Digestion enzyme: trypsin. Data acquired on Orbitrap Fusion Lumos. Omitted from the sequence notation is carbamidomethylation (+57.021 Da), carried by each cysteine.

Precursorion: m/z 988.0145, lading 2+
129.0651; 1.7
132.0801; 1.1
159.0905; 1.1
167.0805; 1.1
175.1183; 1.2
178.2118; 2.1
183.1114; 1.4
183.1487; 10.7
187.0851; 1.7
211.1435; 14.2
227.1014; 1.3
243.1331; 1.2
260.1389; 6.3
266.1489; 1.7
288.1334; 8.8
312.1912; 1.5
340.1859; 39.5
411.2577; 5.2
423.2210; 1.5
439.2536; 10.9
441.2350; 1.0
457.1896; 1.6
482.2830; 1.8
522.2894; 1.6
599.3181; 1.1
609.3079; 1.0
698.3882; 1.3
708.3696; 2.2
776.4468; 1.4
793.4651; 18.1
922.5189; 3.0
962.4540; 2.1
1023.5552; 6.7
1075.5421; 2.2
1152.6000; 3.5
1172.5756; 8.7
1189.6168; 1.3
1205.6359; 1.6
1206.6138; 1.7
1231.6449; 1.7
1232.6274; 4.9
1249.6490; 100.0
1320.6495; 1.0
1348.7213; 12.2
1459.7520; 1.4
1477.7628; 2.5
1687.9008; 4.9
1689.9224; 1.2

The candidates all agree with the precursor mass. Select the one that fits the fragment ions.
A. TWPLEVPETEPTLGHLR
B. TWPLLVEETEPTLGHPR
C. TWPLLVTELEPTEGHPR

A. The matched b and y ions number 11 for A, 4 for B and 4 for C.

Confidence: firm
Fragment annotation: 1249.6490 = y(11) | 340.1859 = internal PLE | 793.4651 = y(7) | 211.1435 = internal PL | 1348.7213 = y(12) | 439.2536 = internal PLEV | 183.1487 = internal PL-CO | 288.1334 = b(2) | 1023.5552 = y(9) | 260.1389 = a(2) | 1687.9008 = y(15) | 1232.6274 = y(11)-NH3 | 1152.6000 = y(10) | 922.5189 = y(8) | 1477.7628 = y(13) | 708.3696 = b(6)-H2O | 482.2830 = y(4) | 1231.6449 = y(11)-H2O | 457.1896 = internal PETE | 312.1912 = internal PTL | 1459.7520 = y(13)-H2O | 776.4468 = y(7)-NH3 | 227.1014 = internal PE | 243.1331 = internal LE | 175.1183 = y(1) | 159.0905 = W immonium | 609.3079 = b(5)-H2O | 441.2350 = internal EPTL